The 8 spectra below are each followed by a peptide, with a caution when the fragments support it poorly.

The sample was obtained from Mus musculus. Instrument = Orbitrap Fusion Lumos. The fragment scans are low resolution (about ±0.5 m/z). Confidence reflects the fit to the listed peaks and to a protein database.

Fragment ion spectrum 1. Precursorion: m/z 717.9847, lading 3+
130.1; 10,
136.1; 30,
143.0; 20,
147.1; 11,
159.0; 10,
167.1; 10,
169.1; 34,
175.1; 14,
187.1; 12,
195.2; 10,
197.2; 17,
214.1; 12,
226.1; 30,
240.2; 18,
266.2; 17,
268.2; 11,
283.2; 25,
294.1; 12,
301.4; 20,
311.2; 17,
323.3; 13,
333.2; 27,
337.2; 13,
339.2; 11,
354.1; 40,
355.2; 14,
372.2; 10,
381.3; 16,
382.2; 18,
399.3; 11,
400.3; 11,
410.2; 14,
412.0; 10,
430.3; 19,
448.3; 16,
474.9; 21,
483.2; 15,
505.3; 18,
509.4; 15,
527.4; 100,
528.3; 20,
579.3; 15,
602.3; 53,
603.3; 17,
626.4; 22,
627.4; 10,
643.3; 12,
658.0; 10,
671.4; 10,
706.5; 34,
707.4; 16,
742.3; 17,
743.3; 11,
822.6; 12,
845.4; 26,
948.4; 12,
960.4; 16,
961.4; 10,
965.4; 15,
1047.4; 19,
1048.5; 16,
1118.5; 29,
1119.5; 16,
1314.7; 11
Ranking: {"AAASVVSGPPVASDCAS[Phospho]PGDSAR": "99%"}
Error: +0.9 ppm
Bonds covered: 8 of 22
Organism: Mus musculus
Order not fixed by the main ion series: S4-G8, P9-S17, S21-A22
Matched peaks:
130.1; 10 = ?,
136.1; 30 = ?,
143.0; 20 = b2,
147.1; 11 = ?,
159.0; 10 = ?,
167.1; 10 = ?,
169.1; 34 = ?,
175.1; 14 = y1,
187.1; 12 = ?,
195.2; 10 = ?,
197.2; 17 = ?,
214.1; 12 = b3,
226.1; 30 = ?,
240.2; 18 = ?,
266.2; 17 = ?,
268.2; 11 = ?,
283.2; 25 = b4-18,
294.1; 12 = ?,
301.4; 20 = ?,
311.2; 17 = ?,
323.3; 13 = ?,
333.2; 27 = y3,
337.2; 13 = ?,
339.2; 11 = ?,
354.1; 40 = ?,
355.2; 14 = ?,
372.2; 10 = ?,
381.3; 16 = ?,
382.2; 18 = b5-18,
399.3; 11 = ?,
400.3; 11 = ?,
410.2; 14 = ?,
412.0; 10 = ?,
430.3; 19 = ?,
448.3; 16 = y4,
474.9; 21 = ?,
483.2; 15 = ?,
505.3; 18 = y5,
509.4; 15 = ?,
527.4; 100 = ?,
528.3; 20 = ?,
579.3; 15 = ?,
602.3; 53 = y6,
603.3; 17 = y6 isotope,
626.4; 22 = ?,
627.4; 10 = ?,
643.3; 12 = b8,
658.0; 10 = ?,
671.4; 10 = y7-98,
706.5; 34 = y15-98^2+ or y14^2+,
707.4; 16 = ?,
742.3; 17 = y8-98,
743.3; 11 = ?,
822.6; 12 = ?,
845.4; 26 = y9-98,
948.4; 12 = ?,
960.4; 16 = y10-98,
961.4; 10 = y10-98 isotope,
965.4; 15 = ?,
1047.4; 19 = y11-98,
1048.5; 16 = y11-98 isotope,
1118.5; 29 = ?,
1119.5; 16 = ?,
1314.7; 11 = ?

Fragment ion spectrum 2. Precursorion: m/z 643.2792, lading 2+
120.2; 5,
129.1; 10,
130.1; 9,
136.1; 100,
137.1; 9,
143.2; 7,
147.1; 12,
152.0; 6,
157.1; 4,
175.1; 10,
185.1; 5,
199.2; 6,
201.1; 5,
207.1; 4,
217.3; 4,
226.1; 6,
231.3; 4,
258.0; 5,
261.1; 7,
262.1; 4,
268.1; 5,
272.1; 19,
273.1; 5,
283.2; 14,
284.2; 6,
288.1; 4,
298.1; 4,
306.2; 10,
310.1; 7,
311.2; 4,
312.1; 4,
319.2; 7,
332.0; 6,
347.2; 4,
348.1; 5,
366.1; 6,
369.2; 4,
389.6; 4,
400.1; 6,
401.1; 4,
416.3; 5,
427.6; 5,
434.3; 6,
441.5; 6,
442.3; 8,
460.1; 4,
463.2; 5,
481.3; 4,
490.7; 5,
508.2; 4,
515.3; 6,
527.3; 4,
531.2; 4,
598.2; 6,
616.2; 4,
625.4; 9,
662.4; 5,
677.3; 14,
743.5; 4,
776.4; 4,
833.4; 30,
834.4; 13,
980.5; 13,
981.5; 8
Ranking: {"AAYFGVY[Phospho]DTAK": "99%"}
Error: +0.8 ppm
Bonds covered: 8 of 10
Organism: Mus musculus
Order not fixed by the main ion series: T9-A10
Matched peaks:
120.2; 5 = imm(F),
129.1; 10 = y1-18,
130.1; 9 = ?,
136.1; 100 = imm(Y),
137.1; 9 = ?,
143.2; 7 = b2,
147.1; 12 = y1,
152.0; 6 = ?,
157.1; 4 = ?,
175.1; 10 = ?,
185.1; 5 = ?,
199.2; 6 = ?,
201.1; 5 = ?,
207.1; 4 = ?,
217.3; 4 = ?,
226.1; 6 = ?,
231.3; 4 = ?,
258.0; 5 = ?,
261.1; 7 = ?,
262.1; 4 = ?,
268.1; 5 = ?,
272.1; 19 = ?,
273.1; 5 = ?,
283.2; 14 = ?,
284.2; 6 = ?,
288.1; 4 = b3-18,
298.1; 4 = ?,
306.2; 10 = b3,
310.1; 7 = ?,
311.2; 4 = ?,
312.1; 4 = ?,
319.2; 7 = y3,
332.0; 6 = ?,
347.2; 4 = ?,
348.1; 5 = ?,
366.1; 6 = ?,
369.2; 4 = ?,
389.6; 4 = ?,
400.1; 6 = ?,
401.1; 4 = ?,
416.3; 5 = y4-18,
427.6; 5 = ?,
434.3; 6 = y4,
441.5; 6 = ?,
442.3; 8 = ?,
460.1; 4 = ?,
463.2; 5 = ?,
481.3; 4 = ?,
490.7; 5 = y8^2+,
508.2; 4 = ?,
515.3; 6 = ?,
527.3; 4 = ?,
531.2; 4 = ?,
598.2; 6 = ?,
616.2; 4 = ?,
625.4; 9 = ?,
662.4; 5 = ?,
677.3; 14 = y5,
743.5; 4 = ?,
776.4; 4 = y6,
833.4; 30 = y7,
834.4; 13 = ?,
980.5; 13 = y8,
981.5; 8 = y8 isotope

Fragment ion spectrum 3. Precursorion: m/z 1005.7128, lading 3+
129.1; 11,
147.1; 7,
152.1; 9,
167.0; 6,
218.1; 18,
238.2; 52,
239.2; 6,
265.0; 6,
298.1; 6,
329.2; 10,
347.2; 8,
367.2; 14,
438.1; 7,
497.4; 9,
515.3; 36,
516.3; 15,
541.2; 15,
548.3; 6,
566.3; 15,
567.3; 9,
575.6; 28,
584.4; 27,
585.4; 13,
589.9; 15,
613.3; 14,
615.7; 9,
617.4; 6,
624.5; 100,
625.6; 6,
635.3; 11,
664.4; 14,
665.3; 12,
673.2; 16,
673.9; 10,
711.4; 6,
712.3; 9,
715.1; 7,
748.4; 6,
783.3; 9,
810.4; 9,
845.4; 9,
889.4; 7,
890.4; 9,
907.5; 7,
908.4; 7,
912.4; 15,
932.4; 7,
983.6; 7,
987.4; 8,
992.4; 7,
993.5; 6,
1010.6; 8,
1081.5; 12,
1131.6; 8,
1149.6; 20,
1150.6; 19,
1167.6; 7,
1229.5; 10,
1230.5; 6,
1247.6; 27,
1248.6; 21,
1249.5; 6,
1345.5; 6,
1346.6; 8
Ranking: unassigned

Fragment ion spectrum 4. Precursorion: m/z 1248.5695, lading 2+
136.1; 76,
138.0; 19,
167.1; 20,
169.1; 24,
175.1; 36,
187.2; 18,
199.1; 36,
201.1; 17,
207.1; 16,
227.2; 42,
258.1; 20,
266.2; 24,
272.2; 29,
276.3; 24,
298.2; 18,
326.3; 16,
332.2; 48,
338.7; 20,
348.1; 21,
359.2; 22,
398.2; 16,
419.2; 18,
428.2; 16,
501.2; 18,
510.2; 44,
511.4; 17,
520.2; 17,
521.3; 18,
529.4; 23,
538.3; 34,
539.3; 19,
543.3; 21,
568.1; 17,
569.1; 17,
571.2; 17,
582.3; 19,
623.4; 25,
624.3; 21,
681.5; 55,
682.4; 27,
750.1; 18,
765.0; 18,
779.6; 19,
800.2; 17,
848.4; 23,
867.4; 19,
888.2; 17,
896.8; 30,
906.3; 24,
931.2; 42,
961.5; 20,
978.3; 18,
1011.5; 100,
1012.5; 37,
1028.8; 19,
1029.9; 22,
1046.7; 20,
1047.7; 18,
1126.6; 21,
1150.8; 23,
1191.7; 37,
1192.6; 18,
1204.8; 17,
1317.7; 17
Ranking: {"LEPVS[Phospho]PPS[Phospho]PPHADPELELAPSR via the M+1 peak": "99%"}
Bonds covered: 8 of 21
Organism: Mus musculus
Order not fixed by the main ion series: E2-P7, P9-A12, P14-E17, L18-A19, P20-S21
Matched peaks:
136.1; 76 = ?,
138.0; 19 = ?,
167.1; 20 = ?,
169.1; 24 = ?,
175.1; 36 = y1,
187.2; 18 = ?,
199.1; 36 = ?,
201.1; 17 = ?,
207.1; 16 = ?,
227.2; 42 = ?,
258.1; 20 = ?,
266.2; 24 = ?,
272.2; 29 = ?,
276.3; 24 = ?,
298.2; 18 = ?,
326.3; 16 = ?,
332.2; 48 = ?,
338.7; 20 = ?,
348.1; 21 = ?,
359.2; 22 = y3,
398.2; 16 = ?,
419.2; 18 = ?,
428.2; 16 = ?,
501.2; 18 = ?,
510.2; 44 = ?,
511.4; 17 = ?,
520.2; 17 = ?,
521.3; 18 = ?,
529.4; 23 = ?,
538.3; 34 = ?,
539.3; 19 = ?,
543.3; 21 = y5,
568.1; 17 = ?,
569.1; 17 = ?,
571.2; 17 = ?,
582.3; 19 = ?,
623.4; 25 = ?,
624.3; 21 = ?,
681.5; 55 = ?,
682.4; 27 = ?,
750.1; 18 = ?,
765.0; 18 = y14^2+,
779.6; 19 = ?,
800.2; 17 = b7,
848.4; 23 = y15^2+ or y16-98^2+,
867.4; 19 = ?,
888.2; 17 = ?,
896.8; 30 = y16^2+ or y17-98^2+,
906.3; 24 = ?,
931.2; 42 = ?,
961.5; 20 = ?,
978.3; 18 = ?,
1011.5; 100 = y9,
1012.5; 37 = y9 isotope,
1028.8; 19 = ?,
1029.9; 22 = ?,
1046.7; 20 = ?,
1047.7; 18 = ?,
1126.6; 21 = y10,
1150.8; 23 = ?,
1191.7; 37 = y21^2+,
1192.6; 18 = ?,
1204.8; 17 = ?,
1317.7; 17 = y12-17

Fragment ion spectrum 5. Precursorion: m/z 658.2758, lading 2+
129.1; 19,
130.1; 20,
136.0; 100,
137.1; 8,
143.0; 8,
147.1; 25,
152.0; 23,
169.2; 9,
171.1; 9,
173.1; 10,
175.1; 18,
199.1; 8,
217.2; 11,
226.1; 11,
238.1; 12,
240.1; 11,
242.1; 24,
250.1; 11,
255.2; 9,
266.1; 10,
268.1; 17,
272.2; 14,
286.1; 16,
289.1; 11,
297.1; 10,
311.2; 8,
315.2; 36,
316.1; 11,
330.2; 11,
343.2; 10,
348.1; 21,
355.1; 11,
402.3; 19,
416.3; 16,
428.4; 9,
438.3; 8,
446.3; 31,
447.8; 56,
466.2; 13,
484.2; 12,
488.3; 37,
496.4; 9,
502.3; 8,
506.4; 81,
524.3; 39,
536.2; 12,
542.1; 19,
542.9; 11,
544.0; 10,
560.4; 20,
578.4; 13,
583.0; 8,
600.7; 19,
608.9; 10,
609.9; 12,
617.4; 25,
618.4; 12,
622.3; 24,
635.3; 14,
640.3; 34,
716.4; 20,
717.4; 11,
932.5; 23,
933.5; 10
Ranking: {"S[Phospho]TDSEVSQSPAK": "70%", "ST[Phospho]DSEVSQSPAK": "25%"}
Localization is not certain.
Organism: Mus musculus
Matched peaks for the leading candidate:
129.1; 19 = y1-18,
130.1; 20 = y1-17,
136.0; 100 = ?,
137.1; 8 = ?,
143.0; 8 = ?,
147.1; 25 = y1,
152.0; 23 = ?,
169.2; 9 = ?,
171.1; 9 = b2-98,
173.1; 10 = ?,
175.1; 18 = ?,
199.1; 8 = ?,
217.2; 11 = ?,
226.1; 11 = ?,
238.1; 12 = ?,
240.1; 11 = ?,
242.1; 24 = ?,
250.1; 11 = ?,
255.2; 9 = ?,
266.1; 10 = ?,
268.1; 17 = ?,
272.2; 14 = ?,
286.1; 16 = b3-98,
289.1; 11 = ?,
297.1; 10 = ?,
311.2; 8 = ?,
315.2; 36 = y3,
316.1; 11 = ?,
330.2; 11 = ?,
343.2; 10 = ?,
348.1; 21 = ?,
355.1; 11 = ?,
402.3; 19 = y4,
416.3; 16 = ?,
428.4; 9 = ?,
438.3; 8 = ?,
446.3; 31 = ?,
447.8; 56 = ?,
466.2; 13 = ?,
484.2; 12 = ?,
488.3; 37 = ?,
496.4; 9 = ?,
502.3; 8 = ?,
506.4; 81 = ?,
524.3; 39 = y10^2+,
536.2; 12 = ?,
542.1; 19 = ?,
542.9; 11 = ?,
544.0; 10 = ?,
560.4; 20 = ?,
578.4; 13 = ?,
583.0; 8 = ?,
600.7; 19 = ?,
608.9; 10 = ?,
609.9; 12 = ?,
617.4; 25 = y6,
618.4; 12 = y6 isotope,
622.3; 24 = ?,
635.3; 14 = ?,
640.3; 34 = ?,
716.4; 20 = y7,
717.4; 11 = y7 isotope,
932.5; 23 = y9,
933.5; 10 = y9 isotope

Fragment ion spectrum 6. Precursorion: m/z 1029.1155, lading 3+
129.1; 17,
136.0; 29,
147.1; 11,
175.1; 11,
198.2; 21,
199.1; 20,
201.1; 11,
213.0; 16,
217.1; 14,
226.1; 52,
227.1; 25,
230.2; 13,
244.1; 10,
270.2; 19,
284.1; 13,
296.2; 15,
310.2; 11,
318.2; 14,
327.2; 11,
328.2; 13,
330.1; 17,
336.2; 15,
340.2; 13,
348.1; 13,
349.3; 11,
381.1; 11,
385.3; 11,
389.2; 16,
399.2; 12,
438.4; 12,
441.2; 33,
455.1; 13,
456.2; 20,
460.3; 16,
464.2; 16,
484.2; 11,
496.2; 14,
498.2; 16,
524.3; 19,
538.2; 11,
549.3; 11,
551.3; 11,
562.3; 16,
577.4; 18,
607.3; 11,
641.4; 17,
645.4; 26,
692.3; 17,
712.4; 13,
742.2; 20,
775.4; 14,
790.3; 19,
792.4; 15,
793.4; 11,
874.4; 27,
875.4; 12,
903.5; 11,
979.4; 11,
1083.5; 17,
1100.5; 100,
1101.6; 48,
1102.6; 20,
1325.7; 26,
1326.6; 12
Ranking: not identified

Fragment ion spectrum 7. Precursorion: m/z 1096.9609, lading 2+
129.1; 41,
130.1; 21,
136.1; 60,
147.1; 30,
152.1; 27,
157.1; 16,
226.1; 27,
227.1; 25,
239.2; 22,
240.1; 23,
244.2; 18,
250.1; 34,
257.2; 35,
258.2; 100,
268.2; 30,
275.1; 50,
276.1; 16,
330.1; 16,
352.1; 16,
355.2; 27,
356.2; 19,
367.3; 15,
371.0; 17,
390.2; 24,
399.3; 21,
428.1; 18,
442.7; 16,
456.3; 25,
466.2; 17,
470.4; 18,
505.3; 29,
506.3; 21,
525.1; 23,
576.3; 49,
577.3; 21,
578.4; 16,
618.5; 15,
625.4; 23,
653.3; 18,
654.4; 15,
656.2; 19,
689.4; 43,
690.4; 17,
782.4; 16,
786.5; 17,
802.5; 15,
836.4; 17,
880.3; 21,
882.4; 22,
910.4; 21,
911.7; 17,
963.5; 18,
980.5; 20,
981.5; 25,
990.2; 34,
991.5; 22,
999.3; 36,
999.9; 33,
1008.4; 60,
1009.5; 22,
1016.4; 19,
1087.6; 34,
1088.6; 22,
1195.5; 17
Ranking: {"S[Phospho]TERS[Phospho]QEGAPSTLLADDQK": "65%", "ST[Phospho]ERS[Phospho]QEGAPSTLLADDQK": "15%", "S[Phospho]T[Phospho]ERSQEGAPSTLLADDQK": "15%"}
Localization is not certain.
Organism: Mus musculus
Matched peaks for the leading candidate:
129.1; 41 = y1-18,
130.1; 21 = ?,
136.1; 60 = ?,
147.1; 30 = y1,
152.1; 27 = ?,
157.1; 16 = ?,
226.1; 27 = ?,
227.1; 25 = ?,
239.2; 22 = ?,
240.1; 23 = ?,
244.2; 18 = ?,
250.1; 34 = ?,
257.2; 35 = y2-18,
258.2; 100 = y2-17,
268.2; 30 = ?,
275.1; 50 = y2,
276.1; 16 = ?,
330.1; 16 = ?,
352.1; 16 = ?,
355.2; 27 = ?,
356.2; 19 = ?,
367.3; 15 = ?,
371.0; 17 = ?,
390.2; 24 = y3,
399.3; 21 = ?,
428.1; 18 = ?,
442.7; 16 = ?,
456.3; 25 = b4-98,
466.2; 17 = ?,
470.4; 18 = ?,
505.3; 29 = y4,
506.3; 21 = ?,
525.1; 23 = ?,
576.3; 49 = y5,
577.3; 21 = y5 isotope,
578.4; 16 = ?,
618.5; 15 = ?,
625.4; 23 = ?,
653.3; 18 = ?,
654.4; 15 = ?,
656.2; 19 = ?,
689.4; 43 = y6,
690.4; 17 = y6 isotope,
782.4; 16 = ?,
786.5; 17 = ?,
802.5; 15 = y7,
836.4; 17 = ?,
880.3; 21 = b7-98,
882.4; 22 = ?,
910.4; 21 = ?,
911.7; 17 = ?,
963.5; 18 = ?,
980.5; 20 = ?,
981.5; 25 = ?,
990.2; 34 = y9,
991.5; 22 = ?,
999.3; 36 = ?,
999.9; 33 = ?,
1008.4; 60 = b9-98,
1009.5; 22 = b9-98 isotope,
1016.4; 19 = ?,
1087.6; 34 = y10,
1088.6; 22 = y10 isotope,
1195.5; 17 = ?

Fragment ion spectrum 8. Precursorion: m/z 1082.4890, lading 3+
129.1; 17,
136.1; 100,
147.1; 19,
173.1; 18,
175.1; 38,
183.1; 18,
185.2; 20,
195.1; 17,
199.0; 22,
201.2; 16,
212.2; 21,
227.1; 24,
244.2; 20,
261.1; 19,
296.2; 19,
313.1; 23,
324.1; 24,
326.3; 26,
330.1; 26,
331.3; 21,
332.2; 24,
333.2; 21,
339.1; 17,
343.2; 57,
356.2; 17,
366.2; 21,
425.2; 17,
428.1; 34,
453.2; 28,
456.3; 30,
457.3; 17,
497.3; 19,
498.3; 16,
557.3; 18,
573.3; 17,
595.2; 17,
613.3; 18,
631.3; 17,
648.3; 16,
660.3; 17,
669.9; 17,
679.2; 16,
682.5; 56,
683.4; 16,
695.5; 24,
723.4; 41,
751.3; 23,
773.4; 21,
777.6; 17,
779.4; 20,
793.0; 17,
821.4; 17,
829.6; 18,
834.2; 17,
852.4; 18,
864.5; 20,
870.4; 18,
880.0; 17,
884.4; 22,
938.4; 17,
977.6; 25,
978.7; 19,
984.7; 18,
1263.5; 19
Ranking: unidentified